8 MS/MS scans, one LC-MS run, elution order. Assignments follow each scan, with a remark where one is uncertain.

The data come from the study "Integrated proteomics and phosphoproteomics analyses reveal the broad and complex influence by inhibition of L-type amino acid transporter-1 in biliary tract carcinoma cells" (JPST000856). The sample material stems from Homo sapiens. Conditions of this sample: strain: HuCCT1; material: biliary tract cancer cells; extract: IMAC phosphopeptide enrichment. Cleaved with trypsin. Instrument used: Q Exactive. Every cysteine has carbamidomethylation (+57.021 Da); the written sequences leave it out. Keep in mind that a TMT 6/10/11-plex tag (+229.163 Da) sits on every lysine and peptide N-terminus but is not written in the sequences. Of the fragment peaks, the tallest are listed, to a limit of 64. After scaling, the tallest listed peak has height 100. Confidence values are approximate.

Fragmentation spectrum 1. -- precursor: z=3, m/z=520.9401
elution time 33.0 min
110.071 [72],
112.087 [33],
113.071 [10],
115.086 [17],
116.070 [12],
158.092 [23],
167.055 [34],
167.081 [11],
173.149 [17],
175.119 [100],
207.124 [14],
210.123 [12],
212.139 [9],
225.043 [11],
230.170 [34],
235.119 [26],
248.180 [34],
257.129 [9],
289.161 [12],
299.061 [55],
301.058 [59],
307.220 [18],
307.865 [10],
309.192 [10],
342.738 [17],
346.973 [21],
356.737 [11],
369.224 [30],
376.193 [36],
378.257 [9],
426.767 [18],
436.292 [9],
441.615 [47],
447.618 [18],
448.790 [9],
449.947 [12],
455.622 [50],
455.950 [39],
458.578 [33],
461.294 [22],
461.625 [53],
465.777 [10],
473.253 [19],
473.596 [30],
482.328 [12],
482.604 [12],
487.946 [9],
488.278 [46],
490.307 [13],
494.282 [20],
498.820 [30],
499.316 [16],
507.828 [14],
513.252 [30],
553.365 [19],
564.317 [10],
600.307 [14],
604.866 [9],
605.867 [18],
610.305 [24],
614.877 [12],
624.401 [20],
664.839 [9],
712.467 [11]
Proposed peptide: RLAAAAS(ph)PHSGGR via the M+1 peak - 0.99
Peak labels: 110.071 = H immonium, 112.087 = R-NH3 immonium, 158.092 = y1-NH3, 175.119 = y1, 230.170 = intact tag, 257.129 = y5++, 289.161 = y3, 356.737 = b5++, 376.193 = y4, 426.767 = b7-H3PO4++, 482.328 = b2-NH3, 487.946 = prec-H3PO4+++, 488.278 = prec-H3PO4+++ M+1, 513.252 = y5, 553.365 = b3-NH3, 610.305 = y6, 624.401 = b4-NH3, 664.839 = b11++, 712.467 = b5

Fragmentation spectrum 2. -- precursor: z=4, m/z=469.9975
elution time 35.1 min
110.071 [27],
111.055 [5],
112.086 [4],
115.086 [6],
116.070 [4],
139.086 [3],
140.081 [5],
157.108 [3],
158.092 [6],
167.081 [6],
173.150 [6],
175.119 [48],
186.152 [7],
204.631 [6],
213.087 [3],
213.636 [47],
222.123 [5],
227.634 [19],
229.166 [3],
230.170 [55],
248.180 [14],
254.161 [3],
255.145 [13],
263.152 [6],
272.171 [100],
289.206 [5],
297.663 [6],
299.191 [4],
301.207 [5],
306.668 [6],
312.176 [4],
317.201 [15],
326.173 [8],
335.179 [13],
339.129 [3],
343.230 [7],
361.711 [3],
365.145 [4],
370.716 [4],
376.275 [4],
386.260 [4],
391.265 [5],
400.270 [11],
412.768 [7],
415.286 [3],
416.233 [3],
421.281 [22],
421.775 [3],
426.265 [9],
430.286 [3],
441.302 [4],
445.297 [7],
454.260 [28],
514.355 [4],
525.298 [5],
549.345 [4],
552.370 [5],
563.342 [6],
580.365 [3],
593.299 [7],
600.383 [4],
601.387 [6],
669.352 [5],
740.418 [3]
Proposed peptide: SHASGVKTS(ph)PDPR - 0.90 / SHASGVKT(ph)SPDPR - 0.10
Peak labels, assuming the first: 110.071 = H immonium, 112.086 = R-NH3 immonium, 157.108 = y1-H2O, 158.092 = y1-NH3, 175.119 = y1, 213.087 = int PD, 227.634 = b2++, 230.170 = intact tag, 254.161 = y2-H2O, 255.145 = y2-NH3, 263.152 = b3++, 272.171 = y2, 289.206 = a1, 297.663 = b4-H2O++, 306.668 = b4++, 317.201 = b1, 326.173 = b5-H2O++, 335.179 = b5++, 426.265 = a2, 454.260 = b2, 514.355 = int GVK, 525.298 = b3, 563.342 = b7++, 601.387 = int SGVK, 669.352 = b5

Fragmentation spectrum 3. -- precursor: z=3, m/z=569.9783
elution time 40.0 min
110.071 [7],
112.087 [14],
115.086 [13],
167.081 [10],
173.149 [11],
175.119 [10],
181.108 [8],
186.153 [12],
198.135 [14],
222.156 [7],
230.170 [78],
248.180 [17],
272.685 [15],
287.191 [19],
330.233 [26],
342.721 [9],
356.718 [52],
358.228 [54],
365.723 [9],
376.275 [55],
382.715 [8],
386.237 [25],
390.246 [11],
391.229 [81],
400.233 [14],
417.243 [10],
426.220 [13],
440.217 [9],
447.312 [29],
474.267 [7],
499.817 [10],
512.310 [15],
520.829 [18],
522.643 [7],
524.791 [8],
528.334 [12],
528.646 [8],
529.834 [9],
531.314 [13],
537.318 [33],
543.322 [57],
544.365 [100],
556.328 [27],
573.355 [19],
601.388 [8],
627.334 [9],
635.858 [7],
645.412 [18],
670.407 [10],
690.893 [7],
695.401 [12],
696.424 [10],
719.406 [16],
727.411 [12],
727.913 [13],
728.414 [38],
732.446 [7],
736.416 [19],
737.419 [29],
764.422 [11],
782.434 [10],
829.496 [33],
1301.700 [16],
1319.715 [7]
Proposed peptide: GAPTRS(ph)PSTPAK - 0.99
Peak labels: 112.087 = R-NH3 immonium, 230.170 = intact tag, 272.685 = y3++, 287.191 = b1, 330.233 = a2, 356.718 = b5++, 358.228 = b2, 376.275 = y1, 391.229 = b6-H3PO4++, 440.217 = b6++, 447.312 = y2, 528.334 = a4, 537.318 = prec-H3PO4+++, 544.365 = y3, 556.328 = b4, 645.412 = y4, 695.401 = b5-NH3, 732.446 = y5, 829.496 = y6

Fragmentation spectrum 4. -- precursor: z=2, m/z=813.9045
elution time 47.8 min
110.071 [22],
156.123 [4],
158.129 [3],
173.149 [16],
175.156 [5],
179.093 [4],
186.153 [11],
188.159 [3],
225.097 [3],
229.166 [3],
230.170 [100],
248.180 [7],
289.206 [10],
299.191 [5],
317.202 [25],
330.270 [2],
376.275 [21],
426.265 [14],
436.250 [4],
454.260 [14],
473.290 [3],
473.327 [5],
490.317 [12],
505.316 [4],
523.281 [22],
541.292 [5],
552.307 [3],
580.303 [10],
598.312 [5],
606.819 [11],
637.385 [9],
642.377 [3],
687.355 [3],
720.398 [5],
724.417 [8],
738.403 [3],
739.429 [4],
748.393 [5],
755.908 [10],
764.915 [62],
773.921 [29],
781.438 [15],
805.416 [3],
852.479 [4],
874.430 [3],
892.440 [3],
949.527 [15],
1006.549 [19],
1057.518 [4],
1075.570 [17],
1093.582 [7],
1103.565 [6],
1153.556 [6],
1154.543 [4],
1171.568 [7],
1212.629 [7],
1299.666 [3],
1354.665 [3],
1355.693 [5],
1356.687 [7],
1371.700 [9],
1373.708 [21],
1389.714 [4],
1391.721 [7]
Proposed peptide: SHS(ph)GPAGSFNK - 0.99
Peak labels: 110.071 = H immonium, 230.170 = intact tag, 289.206 = a1, 317.202 = b1, 376.275 = y1, 426.265 = a2, 436.250 = b2-H2O, 454.260 = b2, 473.290 = y2-NH3, 490.317 = y2, 523.281 = b3-H3PO4, 580.303 = b4-H3PO4, 606.819 = y10-H3PO4++, 637.385 = y3, 724.417 = y4, 748.393 = b6-H3PO4, 764.915 = prec-H3PO4++, 781.438 = y5, 805.416 = b7-H3PO4, 852.479 = y6, 892.440 = b8-H3PO4, 949.527 = y7, 1006.549 = y8, 1075.570 = y9-H3PO4, 1153.556 = b10-H3PO4, 1212.629 = y10-H3PO4

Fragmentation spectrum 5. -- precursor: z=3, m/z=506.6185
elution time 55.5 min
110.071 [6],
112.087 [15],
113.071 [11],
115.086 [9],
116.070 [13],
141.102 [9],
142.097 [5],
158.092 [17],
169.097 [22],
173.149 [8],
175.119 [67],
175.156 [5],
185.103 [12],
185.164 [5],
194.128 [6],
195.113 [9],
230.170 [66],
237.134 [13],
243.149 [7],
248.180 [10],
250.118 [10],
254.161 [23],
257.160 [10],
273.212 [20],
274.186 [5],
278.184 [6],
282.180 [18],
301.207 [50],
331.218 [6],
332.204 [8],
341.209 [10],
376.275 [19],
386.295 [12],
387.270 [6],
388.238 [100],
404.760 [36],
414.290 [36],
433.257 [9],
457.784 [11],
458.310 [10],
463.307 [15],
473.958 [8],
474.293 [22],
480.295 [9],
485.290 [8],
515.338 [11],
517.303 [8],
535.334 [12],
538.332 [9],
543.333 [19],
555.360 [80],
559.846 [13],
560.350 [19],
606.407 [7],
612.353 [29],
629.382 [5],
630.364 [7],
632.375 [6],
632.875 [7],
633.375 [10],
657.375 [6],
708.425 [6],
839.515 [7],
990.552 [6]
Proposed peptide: ALES(ph)PRPALVR - 0.99
Peak labels: 112.087 = R-NH3 immonium, 141.102 = int PA-CO, 158.092 = y1-NH3, 169.097 = int PA, 175.119 = y1, 230.170 = intact tag, 254.161 = int PR, 257.160 = y2-NH3, 273.212 = a1, 274.186 = y2, 278.184 = y5++, 282.180 = int PAL, 301.207 = b1, 386.295 = a2, 387.270 = y3, 404.760 = y7++, 414.290 = b2, 433.257 = b6-H3PO4++, 458.310 = y4, 473.958 = prec-H3PO4+++, 515.338 = a3, 517.303 = b8-H3PO4++, 535.334 = int PRPAL, 538.332 = y5-NH3, 543.333 = b3, 555.360 = y5, 612.353 = b4-H3PO4

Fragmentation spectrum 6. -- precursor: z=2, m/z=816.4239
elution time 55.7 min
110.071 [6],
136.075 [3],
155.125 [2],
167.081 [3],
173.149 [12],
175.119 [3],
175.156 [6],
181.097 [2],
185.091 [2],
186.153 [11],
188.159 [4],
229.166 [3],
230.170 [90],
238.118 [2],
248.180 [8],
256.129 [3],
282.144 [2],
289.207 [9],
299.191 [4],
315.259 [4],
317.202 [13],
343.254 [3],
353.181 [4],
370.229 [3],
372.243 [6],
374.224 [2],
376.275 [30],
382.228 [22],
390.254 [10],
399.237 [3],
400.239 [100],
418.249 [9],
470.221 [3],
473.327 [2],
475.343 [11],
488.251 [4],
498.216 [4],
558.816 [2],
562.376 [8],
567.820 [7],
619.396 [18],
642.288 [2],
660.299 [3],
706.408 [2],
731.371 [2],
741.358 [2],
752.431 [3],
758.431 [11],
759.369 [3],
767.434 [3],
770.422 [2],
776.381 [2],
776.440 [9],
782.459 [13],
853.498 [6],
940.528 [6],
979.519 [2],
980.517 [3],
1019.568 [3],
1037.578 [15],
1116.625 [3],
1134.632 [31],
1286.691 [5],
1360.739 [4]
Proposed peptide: ST(ph)PPSAYGSVK - 0.95
Peak labels: 136.075 = Y immonium, 167.081 = int PS-H2O, 185.091 = int PS, 230.170 = intact tag, 238.118 = int PSA-H2O, 256.129 = int PSA, 282.144 = int PPS, 289.207 = a1, 317.202 = b1, 353.181 = int PPSA, 376.275 = y1, 400.239 = b2-H3PO4, 418.249 = y6-H2O++, 470.221 = a2, 475.343 = y2, 498.216 = b2, 558.816 = y9-H2O++, 562.376 = y3, 567.820 = y9++, 619.396 = y4, 767.434 = prec-H3PO4++, 782.459 = y5, 853.498 = y6, 940.528 = y7, 1019.568 = y8-H2O, 1037.578 = y8, 1116.625 = y9-H2O, 1134.632 = y9

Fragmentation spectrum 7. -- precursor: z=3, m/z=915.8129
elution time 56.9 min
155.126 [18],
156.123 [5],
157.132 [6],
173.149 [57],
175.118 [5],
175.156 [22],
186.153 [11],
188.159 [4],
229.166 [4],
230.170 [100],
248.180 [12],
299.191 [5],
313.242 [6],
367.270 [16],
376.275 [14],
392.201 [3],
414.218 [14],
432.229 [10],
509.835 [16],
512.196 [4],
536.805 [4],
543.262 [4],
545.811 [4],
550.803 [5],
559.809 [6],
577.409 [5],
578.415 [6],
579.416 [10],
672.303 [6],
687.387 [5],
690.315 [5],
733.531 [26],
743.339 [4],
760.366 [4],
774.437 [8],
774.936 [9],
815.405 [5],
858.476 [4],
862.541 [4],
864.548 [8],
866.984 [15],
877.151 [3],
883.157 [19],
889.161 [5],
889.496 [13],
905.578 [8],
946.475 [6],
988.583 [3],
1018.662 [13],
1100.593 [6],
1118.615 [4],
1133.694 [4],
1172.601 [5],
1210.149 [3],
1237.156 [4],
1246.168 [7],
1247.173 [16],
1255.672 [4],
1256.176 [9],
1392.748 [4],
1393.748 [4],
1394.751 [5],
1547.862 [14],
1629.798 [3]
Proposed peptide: S(ph)DQ(deam)EAKPSTEDLGDKK - 0.90
Peak labels: 230.170 = intact tag, 367.270 = y2++, 376.275 = y1, 414.218 = b2-H3PO4, 509.835 = y5++, 512.196 = b2, 543.262 = b3-H3PO4, 550.803 = b6-H3PO4++, 672.303 = b4-H3PO4, 687.387 = int Q(deam)EAK, 733.531 = y2, 743.339 = b5-H3PO4, 774.437 = y10++, 774.936 = y10++ M+1, 815.405 = b11-H3PO4++, 883.157 = prec-H3PO4+++, 905.578 = y4, 988.583 = y12++, 1018.662 = y5, 1100.593 = b6-H3PO4, 1133.694 = y6, 1547.862 = y10, 1629.798 = b11-H3PO4

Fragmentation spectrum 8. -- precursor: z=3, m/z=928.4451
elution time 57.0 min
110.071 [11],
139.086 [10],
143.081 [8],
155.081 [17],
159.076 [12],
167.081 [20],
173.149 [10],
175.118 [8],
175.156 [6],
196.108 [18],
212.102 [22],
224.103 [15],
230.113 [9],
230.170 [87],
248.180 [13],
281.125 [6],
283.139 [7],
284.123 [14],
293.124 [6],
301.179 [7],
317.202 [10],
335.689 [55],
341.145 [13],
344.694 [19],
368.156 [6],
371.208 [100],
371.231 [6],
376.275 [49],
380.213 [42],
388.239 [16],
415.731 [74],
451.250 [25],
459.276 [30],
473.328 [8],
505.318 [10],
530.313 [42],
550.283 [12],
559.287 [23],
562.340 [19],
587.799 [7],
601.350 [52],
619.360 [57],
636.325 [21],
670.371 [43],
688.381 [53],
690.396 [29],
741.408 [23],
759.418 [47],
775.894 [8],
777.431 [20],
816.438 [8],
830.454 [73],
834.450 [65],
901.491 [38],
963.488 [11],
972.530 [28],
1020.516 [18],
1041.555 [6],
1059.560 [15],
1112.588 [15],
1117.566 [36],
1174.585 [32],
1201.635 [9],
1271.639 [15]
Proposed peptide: SAAAASAAAASAASGS(ph)PGPGEGSAGGEK - 0.75 / SAAAASAAAASAAS(ph)GSPGPGEGSAGGEK - 0.25
Peak labels, assuming the first: 143.081 = int AA, 155.081 = int PG, 159.076 = int AS, 212.102 = int GPG, 230.113 = int AAS, 230.170 = intact tag, 284.123 = int PGE, 301.179 = y4-H2O++, 317.202 = b1, 341.145 = int GPGE, 376.275 = y1, 380.213 = y6-H2O++, 388.239 = b2, 459.276 = b3, 505.318 = y2, 530.313 = b4, 550.283 = y10-H2O++, 559.287 = y10++, 562.340 = y3, 587.799 = y11++, 601.350 = b5, 619.360 = y4, 636.325 = y12++, 670.371 = b6-H2O, 688.381 = b6, 690.396 = y5, 741.408 = b7-H2O, 759.418 = b7, 777.431 = y6, 816.438 = y7-H2O, 830.454 = b8, 834.450 = y7, 901.491 = b9, 963.488 = y8, 972.530 = b10, 1020.516 = y9, 1041.555 = b11-H2O, 1059.560 = b11, 1112.588 = b12-H2O, 1117.566 = y10, 1174.585 = y11, 1201.635 = b13, 1271.639 = y12